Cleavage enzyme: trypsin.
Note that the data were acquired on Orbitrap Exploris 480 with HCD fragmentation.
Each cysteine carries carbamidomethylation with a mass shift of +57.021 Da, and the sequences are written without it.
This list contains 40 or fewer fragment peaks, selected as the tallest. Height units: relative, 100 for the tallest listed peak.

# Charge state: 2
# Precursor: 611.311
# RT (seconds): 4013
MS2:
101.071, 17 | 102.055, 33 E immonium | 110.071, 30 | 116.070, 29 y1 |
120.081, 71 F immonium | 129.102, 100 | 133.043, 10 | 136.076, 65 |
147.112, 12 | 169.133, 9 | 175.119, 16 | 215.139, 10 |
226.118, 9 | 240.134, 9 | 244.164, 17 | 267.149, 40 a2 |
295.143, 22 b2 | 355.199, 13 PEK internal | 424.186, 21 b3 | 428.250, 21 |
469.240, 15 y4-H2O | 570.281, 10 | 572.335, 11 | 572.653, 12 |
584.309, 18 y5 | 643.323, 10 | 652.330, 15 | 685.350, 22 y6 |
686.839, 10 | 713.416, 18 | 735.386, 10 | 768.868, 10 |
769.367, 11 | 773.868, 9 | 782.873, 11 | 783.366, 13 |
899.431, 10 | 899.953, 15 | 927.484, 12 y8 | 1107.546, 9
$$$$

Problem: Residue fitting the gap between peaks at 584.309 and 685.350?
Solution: The peaks are 101.041 apart, matching threonine (T) with residue mass 101.048.

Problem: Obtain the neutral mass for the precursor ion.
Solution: Taking the proton mass 1.00728 off the m/z and then multiplying by 2 gives 1220.607 Da.

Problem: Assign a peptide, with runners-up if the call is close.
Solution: FFEITPEKNP
Est. probability: 0.99

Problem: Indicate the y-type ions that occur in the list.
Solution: y1, y5, y6 and y8.